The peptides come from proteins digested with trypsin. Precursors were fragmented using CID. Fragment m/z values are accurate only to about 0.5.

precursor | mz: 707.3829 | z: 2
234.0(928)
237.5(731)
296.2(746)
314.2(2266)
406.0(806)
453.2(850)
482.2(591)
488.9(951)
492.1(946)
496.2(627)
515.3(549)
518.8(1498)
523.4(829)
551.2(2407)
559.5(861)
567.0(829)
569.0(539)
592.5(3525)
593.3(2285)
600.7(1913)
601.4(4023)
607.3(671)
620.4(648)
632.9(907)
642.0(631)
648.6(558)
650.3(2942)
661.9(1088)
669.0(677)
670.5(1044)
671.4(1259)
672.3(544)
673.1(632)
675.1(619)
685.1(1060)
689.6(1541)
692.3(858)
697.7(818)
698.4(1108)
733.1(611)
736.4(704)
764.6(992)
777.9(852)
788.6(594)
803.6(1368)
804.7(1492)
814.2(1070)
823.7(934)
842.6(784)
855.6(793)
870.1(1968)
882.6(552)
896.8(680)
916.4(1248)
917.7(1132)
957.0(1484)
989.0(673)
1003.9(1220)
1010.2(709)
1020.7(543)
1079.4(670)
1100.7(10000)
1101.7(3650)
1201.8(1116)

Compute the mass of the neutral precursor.
Neutral mass: 1412.751 Da; formula: (m/z − 1.00728) × 2.

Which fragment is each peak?
559.5 [y5], 803.6 [y7], 1003.9 [y9], 1100.7 [y10], 551.2 [y10^2], 1201.8 [y11], 601.4 [y11^2], 650.3 [y12^2], 314.2 [b3], 855.6 [b8], 592.5 [y11-18^2], 296.2 [b3-18], 698.4 [precursor-18^2], 1101.7 [y10 isotope]

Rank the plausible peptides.
DPTPSLMIADLLK
How sure: 99%
Alternative assignments: none

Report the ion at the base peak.
For m/z 1100.7, the assignment is y10: the last 10 residues (PSLMIADLLK), charge 1+.